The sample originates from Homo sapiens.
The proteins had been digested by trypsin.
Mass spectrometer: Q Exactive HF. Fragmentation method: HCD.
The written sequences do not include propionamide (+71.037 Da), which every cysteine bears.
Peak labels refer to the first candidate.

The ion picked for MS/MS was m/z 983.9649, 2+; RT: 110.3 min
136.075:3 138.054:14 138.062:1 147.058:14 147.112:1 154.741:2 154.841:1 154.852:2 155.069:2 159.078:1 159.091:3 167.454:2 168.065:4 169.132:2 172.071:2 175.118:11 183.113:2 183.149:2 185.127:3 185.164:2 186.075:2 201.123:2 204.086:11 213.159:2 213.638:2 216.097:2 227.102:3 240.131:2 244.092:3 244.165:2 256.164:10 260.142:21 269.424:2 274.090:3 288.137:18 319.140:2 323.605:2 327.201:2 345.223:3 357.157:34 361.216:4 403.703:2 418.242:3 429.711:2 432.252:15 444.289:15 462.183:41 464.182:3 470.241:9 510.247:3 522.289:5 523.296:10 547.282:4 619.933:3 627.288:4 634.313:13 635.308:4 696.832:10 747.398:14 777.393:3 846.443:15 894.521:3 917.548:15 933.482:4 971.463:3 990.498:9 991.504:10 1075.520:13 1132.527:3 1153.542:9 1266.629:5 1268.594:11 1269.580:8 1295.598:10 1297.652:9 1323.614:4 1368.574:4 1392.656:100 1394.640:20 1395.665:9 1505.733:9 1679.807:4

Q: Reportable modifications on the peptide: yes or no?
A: No.

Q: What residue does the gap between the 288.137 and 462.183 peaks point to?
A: Difference 174.046, in line with cysteine (C) with propionamide (residue mass 174.046).

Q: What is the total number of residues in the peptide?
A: Number of residues: 17.

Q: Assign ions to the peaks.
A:
y1 +R 175.118
y3 +GL 345.223
y4 +V 444.289
y7 +LCD 846.443
y10 +GGD 1075.520
y12 +GY 1295.598
y13 +P 1392.656
y13++ 696.832
y14 +L 1505.733
y15 +C 1679.807
b2 +CL 288.137
b3 +C 462.183
a1 147.058
a2 260.142
immonium Y 136.075

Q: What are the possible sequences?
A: CLCLPGYGGDLCDVGLR
Posterior probability: 99%

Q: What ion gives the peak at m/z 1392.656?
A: The ion at m/z 1392.656 is y13, corresponding to the last 13 residues (PGYGGDLCDVGLR), charge 1+.

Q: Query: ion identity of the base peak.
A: The signal at m/z 1392.656 corresponds to y13, namely the last 13 residues (PGYGGDLCDVGLR), charge 1+.